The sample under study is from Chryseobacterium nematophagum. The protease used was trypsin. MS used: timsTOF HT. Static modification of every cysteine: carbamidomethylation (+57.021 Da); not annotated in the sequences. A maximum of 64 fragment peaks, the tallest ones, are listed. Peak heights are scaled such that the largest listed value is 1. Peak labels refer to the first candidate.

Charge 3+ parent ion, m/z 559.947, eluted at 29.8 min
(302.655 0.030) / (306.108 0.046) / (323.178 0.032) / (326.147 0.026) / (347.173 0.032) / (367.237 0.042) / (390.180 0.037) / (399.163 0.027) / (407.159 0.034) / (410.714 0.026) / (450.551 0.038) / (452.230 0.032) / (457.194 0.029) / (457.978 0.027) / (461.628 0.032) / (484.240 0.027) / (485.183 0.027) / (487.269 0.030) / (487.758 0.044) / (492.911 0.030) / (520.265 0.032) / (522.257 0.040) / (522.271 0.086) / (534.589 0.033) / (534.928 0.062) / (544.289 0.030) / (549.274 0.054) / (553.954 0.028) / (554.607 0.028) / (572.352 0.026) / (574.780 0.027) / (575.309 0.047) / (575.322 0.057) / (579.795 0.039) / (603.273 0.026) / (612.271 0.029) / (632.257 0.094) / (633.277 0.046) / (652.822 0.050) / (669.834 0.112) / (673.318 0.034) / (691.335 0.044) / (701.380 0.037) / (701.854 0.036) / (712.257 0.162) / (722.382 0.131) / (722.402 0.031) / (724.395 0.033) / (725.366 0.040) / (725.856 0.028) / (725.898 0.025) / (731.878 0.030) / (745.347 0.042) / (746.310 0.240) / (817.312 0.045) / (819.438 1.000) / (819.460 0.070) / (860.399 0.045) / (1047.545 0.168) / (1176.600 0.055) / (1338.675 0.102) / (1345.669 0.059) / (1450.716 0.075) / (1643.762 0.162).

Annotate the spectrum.
y5	575.31
y6	722.38
y7	819.44
y9	1047.55
y11	1338.68
y11^2	669.83
b6	746.31
b11	1345.67
b11^2	673.32
b12^2	701.85
y10-NH3^2	579.80
y12-NH3^2	725.37
internal-PFNK	487.27
internal-PFNKG	544.29
internal-PQYQDL	745.35

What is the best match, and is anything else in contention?
NPQYQDLPFNKGEK (99%)